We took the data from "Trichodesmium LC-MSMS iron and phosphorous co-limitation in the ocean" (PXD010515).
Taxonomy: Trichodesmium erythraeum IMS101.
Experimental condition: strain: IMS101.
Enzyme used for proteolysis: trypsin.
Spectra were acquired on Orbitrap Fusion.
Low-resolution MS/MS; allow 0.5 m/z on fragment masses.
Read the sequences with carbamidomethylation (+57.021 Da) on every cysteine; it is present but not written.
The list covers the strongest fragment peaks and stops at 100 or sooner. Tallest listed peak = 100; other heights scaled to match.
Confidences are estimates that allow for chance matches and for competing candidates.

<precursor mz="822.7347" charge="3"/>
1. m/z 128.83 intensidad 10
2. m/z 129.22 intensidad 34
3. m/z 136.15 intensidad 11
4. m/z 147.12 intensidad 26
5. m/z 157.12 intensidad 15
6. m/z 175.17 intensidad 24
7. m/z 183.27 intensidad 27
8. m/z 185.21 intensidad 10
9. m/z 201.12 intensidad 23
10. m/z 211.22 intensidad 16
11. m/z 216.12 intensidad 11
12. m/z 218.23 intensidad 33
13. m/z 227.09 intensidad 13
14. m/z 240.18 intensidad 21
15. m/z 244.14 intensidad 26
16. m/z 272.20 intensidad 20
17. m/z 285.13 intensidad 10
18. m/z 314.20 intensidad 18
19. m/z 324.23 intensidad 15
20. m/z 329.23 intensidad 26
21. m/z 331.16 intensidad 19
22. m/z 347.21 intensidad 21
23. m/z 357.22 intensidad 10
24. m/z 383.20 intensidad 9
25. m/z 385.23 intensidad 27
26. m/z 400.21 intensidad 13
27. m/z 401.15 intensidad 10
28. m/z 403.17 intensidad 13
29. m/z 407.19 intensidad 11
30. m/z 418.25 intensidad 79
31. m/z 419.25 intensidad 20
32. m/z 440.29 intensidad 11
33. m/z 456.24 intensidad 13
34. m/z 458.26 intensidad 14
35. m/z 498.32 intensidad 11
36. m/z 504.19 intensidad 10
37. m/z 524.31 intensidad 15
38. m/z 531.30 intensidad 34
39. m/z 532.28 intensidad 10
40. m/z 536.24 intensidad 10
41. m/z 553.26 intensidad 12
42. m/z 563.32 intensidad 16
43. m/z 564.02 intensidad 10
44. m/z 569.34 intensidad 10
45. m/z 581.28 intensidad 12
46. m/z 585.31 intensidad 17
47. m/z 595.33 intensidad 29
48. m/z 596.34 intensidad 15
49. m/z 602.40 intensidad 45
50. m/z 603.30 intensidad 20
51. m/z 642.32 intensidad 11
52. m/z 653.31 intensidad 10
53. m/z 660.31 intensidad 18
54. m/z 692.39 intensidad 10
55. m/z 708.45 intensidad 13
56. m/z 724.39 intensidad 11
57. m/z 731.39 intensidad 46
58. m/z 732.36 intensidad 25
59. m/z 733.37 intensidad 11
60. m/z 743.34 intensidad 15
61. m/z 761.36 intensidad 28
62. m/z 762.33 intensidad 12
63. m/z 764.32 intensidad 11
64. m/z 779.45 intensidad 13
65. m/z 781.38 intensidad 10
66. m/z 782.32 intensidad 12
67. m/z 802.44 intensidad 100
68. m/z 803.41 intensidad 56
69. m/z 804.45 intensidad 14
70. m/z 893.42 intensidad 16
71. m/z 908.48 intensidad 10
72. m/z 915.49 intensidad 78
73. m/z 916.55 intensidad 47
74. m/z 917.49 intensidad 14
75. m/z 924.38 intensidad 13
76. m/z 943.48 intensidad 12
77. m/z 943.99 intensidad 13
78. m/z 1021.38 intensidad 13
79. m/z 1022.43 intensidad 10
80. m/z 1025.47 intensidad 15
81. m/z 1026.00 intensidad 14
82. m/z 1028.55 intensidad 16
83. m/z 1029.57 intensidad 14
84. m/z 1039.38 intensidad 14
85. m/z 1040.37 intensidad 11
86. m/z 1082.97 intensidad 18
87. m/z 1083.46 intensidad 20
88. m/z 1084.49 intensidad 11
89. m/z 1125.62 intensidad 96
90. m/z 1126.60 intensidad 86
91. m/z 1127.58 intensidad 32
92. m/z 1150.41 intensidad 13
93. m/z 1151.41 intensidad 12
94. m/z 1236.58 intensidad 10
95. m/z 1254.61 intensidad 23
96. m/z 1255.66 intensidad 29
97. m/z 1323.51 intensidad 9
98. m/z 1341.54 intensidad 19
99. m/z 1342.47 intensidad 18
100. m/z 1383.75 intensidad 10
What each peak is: Y immonium 136.15; y1 147.12; b2 175.17; y2-NH3 201.12; y2 218.23; b3-H2O 285.13; y3-H2O 329.23; y3 347.21; y4-H2O or b4-H2O 400.21; y4 418.25; y4 isotope 419.25; y9++ 458.26; y5 531.30; y5 isotope 532.28; a5 553.26; y11++ 563.32; b5 581.28; y6-NH3 585.31; y6 602.40; y6 isotope 603.30; y13++ 692.39; y7 731.39; y7 isotope 732.36; y8 802.44; y8 isotope 803.41; y9 915.49; y9 isotope 916.55; y18++ 943.99; b19++ or y19++ 1025.47; y10 1028.55; y11 1125.62; y11 isotope 1126.60; y12 1254.61; b12-H2O 1323.51; b12 1341.54; b12 isotope 1342.47
First choice: SSQDYTSDAEKEPIIAEAIAEAK, secure
Modified residues: none
Chemical formula: C105H168N26O42
Theoretical neutral mass: 2465.1809 Da
Precursor error: +0.5 ppm
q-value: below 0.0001
Organism: Trichodesmium erythraeum
Order not shown by the fragments: Q3-Y5, T6-E10